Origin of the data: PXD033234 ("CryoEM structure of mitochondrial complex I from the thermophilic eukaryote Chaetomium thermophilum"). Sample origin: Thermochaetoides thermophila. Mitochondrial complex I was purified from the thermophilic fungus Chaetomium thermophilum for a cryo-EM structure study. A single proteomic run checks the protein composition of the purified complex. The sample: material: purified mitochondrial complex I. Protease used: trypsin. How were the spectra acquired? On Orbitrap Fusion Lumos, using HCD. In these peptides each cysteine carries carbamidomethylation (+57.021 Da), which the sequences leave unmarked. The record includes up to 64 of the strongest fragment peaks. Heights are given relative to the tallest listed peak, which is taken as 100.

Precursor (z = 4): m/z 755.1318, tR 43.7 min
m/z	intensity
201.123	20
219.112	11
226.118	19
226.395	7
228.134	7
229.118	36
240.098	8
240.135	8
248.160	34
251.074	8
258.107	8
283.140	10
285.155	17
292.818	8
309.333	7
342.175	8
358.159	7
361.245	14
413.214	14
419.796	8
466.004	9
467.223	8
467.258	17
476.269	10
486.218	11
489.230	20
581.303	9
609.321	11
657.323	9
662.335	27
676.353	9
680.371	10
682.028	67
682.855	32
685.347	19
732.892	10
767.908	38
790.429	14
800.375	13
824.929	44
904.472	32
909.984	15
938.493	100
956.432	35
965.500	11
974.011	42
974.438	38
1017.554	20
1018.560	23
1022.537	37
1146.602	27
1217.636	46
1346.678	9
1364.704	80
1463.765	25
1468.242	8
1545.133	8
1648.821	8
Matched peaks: y2 +TK (248.16), y3 +I (361.25), y4 +D (476.27), y6 +GE (662.34), y7 +K (790.43), y8 +N (904.47), y9 +I (1017.55), y10 +E (1146.60), y11 +A (1217.64), y11^2 (609.32), y12 +F (1364.70), y12^2 (682.86), y13 +V (1463.77), y14^2 +A (767.91), y15^2 +N (824.93), y17^2 +GL (909.98), y18^2 +G (938.49), y19^2 +A (974.01), y20^2 +P (1022.54), y20^3 (682.03), b2 +ID (229.12), b3 +E (358.16), b4 +Q (486.22), b6 +KA (685.35), b7 +D (800.38), b9 +SS (974.44), y19-17^2 (965.50), b9-18 (956.43), a2 (201.12), internal FA (219.11), internal PAG (226.12), internal LN (228.13), internal EQ-18 (240.10), internal EQ (258.11), internal PAGG (283.14), internal GLN (285.16), internal GGLN (342.18), y9 isotope (1018.56)
Leading candidate: IDEQKADSSPAGGLNAVFAEINKGEDITK [high, 99%]
Modified residues: none | Calculated mass: 3016.4989 Da | Precursor mass error: -0.3 ppm | Intensity explained: 84% | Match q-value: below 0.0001 | Protein: Adenylyl cyclase-associated protein (CTHT_0034130, G0S645) | Protein positions: 298-326 | Neutral mass: 3016.498 Da | Order not shown by the fragments: I1-D2, K5-A6, G13-L14, G24-E25, T28-K29